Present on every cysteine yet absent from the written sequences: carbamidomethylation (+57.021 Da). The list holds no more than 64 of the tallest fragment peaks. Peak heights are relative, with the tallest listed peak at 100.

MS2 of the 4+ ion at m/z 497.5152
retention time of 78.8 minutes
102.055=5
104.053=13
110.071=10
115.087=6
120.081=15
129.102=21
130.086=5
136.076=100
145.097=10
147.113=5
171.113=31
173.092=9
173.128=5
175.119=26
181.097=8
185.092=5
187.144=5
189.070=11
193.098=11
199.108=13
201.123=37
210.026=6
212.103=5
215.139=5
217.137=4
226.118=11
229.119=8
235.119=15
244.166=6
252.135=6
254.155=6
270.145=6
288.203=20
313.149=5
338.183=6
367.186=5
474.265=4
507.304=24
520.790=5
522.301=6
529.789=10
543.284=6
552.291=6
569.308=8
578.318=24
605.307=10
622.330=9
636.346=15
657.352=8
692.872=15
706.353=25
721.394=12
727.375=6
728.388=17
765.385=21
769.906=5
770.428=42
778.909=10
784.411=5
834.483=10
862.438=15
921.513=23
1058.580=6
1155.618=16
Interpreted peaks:
| m/z | ion |
|---|---|
| 110.071 | immonium H |
| 120.081 | immonium F |
| 136.076 | immonium Y |
| 145.097 | int(TA-CO) |
| 171.113 | b2 |
| 173.092 | int(TA) |
| 173.128 | int(SI-CO) |
| 175.119 | y1 |
| 181.097 | int(PT-H2O) |
| 199.108 | int(PT) |
| 201.123 | int(SI) |
| 235.119 | int(PH) |
| 252.135 | int(PTA-H2O) |
| 254.155 | y4²⁺ |
| 270.145 | int(PTA) |
| 338.183 | int(HSI) |
| 507.304 | y4 |
| 520.790 | y9-H2O²⁺ |
| 529.789 | y9²⁺ |
| 569.308 | y10-H2O²⁺ |
| 578.318 | y10²⁺ |
| 605.307 | y5-NH3 |
| 622.330 | y5 |
| 657.352 | y12²⁺ |
| 692.872 | y13²⁺ |
| 721.394 | y6 |
| 728.388 | y14²⁺ |
| 769.906 | y15-H2O²⁺ |
| 778.909 | y15²⁺ |
| 834.483 | y7 |
| 921.513 | y8 |
| 1058.580 | y9 |
| 1155.618 | y10 |
Suggested sequence: IGYPTAASAPHSIVN[Deamidated]GFKR, confident, 99%
Mass error: -0.3 ppm
Share of listed intensity explained: 62%
Bonds covered: 13 of 18
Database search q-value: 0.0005
Precursor neutral mass: 1986.032 Da
Residues whose order the peaks leave open: I1-G2, Y3-P4, S8-A9, G16-K18

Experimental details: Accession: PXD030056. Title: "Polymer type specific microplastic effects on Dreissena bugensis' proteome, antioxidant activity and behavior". Biological source: Dreissena rostriformis bugensis. Sample conditions: material: digestive gland. The proteins underwent trypsin digestion. The instrument was Q Exactive HF-X.